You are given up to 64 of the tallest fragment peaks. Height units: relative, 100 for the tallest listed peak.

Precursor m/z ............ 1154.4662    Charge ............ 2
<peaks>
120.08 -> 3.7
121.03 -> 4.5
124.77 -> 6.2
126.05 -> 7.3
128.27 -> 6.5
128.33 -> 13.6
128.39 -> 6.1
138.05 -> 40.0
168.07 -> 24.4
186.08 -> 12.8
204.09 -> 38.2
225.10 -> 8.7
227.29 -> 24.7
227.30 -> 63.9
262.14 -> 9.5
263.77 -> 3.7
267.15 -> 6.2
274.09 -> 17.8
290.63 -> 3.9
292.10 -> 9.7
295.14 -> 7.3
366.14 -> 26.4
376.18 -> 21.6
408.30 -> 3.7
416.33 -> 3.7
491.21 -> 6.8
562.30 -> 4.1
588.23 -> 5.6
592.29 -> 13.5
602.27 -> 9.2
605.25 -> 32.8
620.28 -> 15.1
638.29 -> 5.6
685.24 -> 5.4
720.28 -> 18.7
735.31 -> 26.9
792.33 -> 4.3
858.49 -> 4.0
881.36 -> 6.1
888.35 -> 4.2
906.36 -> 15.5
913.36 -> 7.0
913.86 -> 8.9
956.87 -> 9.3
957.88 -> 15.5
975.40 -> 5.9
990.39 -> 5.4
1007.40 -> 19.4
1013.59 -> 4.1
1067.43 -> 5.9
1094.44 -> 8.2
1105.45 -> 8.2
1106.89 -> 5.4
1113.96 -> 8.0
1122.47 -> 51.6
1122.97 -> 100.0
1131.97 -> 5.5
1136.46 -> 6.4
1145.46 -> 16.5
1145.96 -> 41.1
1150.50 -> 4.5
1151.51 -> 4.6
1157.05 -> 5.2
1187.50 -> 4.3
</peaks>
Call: FFTSHN(+0.98)GM(+15.99)QFSTWDNDNDK
Estimated confidence: very high
Mods: deamidation on N6 and oxidation on M8
Formula: C100H134N26O36S
Theoretical neutral mass: 2306.9175 Da
Precursor mass error: +0.2 ppm
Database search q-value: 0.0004
Protein match: Fibrinogen gamma chain (FGG, P02679)
Location: 329-347
Organism: Homo sapiens
Neutral mass: 2306.918 Da
Matched peaks: {"1122.97": "parent-CH4SO 2+ isotope", "1122.47": "parent-CH4SO 2+", "1145.96": "parent-NH3 2+", "605.25": "y5", "735.31": "b6", "376.18": "y3", "1007.40": "y8", "720.28": "y6", "1145.46": "parent-H2O 2+", "906.36": "y7", "957.88": "b16-H2O 2+", "620.28": "b5", "592.29": "a5", "262.14": "y2", "956.87": "y16 2+", "602.27": "b5-H2O", "913.86": "y15 2+ isotope", "1094.44": "y9", "295.14": "b2", "913.36": "y15 2+", "491.21": "y4", "267.15": "a2", "881.36": "y15-CH4SO 2+", "1067.43": "b9", "588.23": "y5-NH3", "990.39": "y8-NH3", "1150.50": "b10-CH4SO", "792.33": "b7", "888.35": "y7-H2O", "120.08": "F immonium"}

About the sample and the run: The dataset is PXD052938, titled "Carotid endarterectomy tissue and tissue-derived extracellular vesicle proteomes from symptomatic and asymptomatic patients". Origin (species): Homo sapiens. Digestion was done with trypsin. These are HCD spectra acquired on Orbitrap Exploris 480.